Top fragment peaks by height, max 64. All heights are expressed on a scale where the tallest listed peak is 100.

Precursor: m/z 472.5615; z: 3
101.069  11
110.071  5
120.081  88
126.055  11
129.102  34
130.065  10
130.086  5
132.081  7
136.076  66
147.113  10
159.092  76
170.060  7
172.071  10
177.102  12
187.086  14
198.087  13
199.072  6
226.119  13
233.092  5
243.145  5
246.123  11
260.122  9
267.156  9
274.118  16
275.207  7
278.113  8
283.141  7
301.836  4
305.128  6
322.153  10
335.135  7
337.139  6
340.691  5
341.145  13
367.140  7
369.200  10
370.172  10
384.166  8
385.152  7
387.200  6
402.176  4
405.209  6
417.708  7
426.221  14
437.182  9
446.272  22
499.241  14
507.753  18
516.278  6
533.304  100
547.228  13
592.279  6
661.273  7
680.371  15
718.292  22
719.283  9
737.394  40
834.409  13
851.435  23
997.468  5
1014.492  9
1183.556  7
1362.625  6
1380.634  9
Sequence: QSWYNGFSGNKK
Estimated confidence: 99%
Modified residues: none | Formula: C64H90N18O19 | Calculated monoisotopic mass: 1414.6630 Da | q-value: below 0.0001 | Species: Sordaria macrospora | Neutral mass: 1414.663 Da | Order not fixed by the main ion series: Q1-W3, G9-N10
Fragment assignments:
mz,ion
101.069,a1
120.081,imm F
129.102,y1-H2O
130.086,y1-NH3
136.076,imm Y
147.113,y1
159.092,imm W
172.071,internal NG
198.087,b2-H2O
199.072,b2-NH3
243.145,internal NK
246.123,internal SW-CO
267.156,y5(2+)
274.118,internal SW
275.207,y2
278.113,internal YN
335.135,internal YNG
340.691,y6(2+)
369.200,y7(2+)
384.166,b3-H2O
385.152,b3-NH3
387.200,internal SGNK
402.176,b3
417.708,y8-NH3(2+)
426.221,y8(2+)
437.182,internal SWY
446.272,y4
499.241,y9-NH3(2+)
507.753,y9(2+)
516.278,y5-NH3
533.304,y5
547.228,b4-H2O
592.279,y10-NH3(2+)
661.273,b5-H2O
680.371,y6
718.292,b6-H2O
719.283,b6-NH3
737.394,y7
834.409,y8-NH3
851.435,y8
997.468,y9-NH3
1014.492,y9
1183.556,y10-NH3

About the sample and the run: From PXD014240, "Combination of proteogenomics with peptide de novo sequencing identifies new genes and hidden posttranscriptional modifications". This one is from Sordaria macrospora. Sample details: strain: R19027 (wild type); genotype: wild type; genome: PRJNA391581; material: mycelium; time: 7 days; medium: BMM liquid medium; method: trypsin digestion, pH 8. The sample was digested using trypsin.